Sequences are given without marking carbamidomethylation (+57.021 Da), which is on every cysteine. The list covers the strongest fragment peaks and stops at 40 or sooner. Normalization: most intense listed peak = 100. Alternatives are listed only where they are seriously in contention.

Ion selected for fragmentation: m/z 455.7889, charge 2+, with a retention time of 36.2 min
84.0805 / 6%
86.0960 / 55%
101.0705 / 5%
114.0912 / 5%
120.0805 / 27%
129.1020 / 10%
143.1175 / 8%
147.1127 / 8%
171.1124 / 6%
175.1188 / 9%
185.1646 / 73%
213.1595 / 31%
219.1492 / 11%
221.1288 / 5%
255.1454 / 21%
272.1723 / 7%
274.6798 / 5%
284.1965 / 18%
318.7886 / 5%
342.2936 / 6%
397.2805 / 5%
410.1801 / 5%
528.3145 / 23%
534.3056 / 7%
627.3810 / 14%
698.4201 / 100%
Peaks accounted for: {"175.1188": "y1 +R", "272.1723": "y2 +P", "528.3145": "y4 +LE[Methyl]", "627.3810": "y5 +V", "698.4201": "y6 +A", "213.1595": "b2 +VI", "284.1965": "b3 +A", "255.1454": "y2-NH3", "185.1646": "a2", "143.1175": "AV-CO internal", "171.1124": "AV internal", "397.2805": "IAVL internal", "86.0960": "Imm-L/I"}
Proposed peptide: VIAVLE[Methyl]PR
Assignment confidence: strong, 90%
PTMs: methylation on E6
Monoisotopic mass: 909.5648 Da
Mass error: -1.7 ppm
Matched intensity: 78%
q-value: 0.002
Precursor neutral mass: 909.563 Da
Order taken from the database: V1-I2, L5-E6

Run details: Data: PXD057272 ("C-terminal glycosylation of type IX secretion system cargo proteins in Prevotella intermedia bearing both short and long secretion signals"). The sample analysed here came from Prevotella intermedia ATCC 25611 = DSM 20706. Experimental condition: strain: ATCC 25611; medium: brain-heart infusion and tryptic soy broth with hemin, vitamin K and cysteine; time: 24 h growth. Protein cleavage by trypsin. Acquisition was done on Orbitrap Fusion Lumos.